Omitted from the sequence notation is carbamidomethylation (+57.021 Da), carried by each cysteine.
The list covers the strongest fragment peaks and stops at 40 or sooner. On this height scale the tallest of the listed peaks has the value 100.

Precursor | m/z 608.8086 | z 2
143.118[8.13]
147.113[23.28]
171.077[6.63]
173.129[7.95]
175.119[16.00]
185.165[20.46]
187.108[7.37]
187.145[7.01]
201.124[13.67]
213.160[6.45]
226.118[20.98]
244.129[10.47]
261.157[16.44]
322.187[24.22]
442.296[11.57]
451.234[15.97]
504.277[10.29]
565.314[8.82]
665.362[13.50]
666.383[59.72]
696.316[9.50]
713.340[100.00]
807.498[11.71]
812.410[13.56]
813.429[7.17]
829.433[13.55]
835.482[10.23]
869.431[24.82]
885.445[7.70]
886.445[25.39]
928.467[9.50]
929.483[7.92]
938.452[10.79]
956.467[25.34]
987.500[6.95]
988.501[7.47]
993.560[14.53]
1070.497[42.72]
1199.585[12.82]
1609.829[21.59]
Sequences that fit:
  RFFFDVGSNK | 0.99
Modifications: none | Calculated mass: 1215.6037 Da | Intensity explained: 43% | Protein: Transcriptional activator protein Pur-alpha (PURA, Q00577) | Position in protein: 230-239 | Organism: Homo sapiens | Observed mass: 1215.603 Da
What each peak is: b5 (713.34), b9 (1070.50), b8 (956.47), b7 (869.43), y1 (147.11), y2 (261.16), b6 (812.41), b8-H2O (938.45), y2-NH3 (244.13), y5 (504.28), a8 (928.47), b5-NH3 (696.32)

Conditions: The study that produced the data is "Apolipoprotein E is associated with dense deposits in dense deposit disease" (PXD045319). Derived from Homo sapiens. Experimental condition: material: laser-microdissected glomeruli (FFPE kidney biopsy); clinical group: C3 glomerulonephritis. The digest was prepared with trypsin.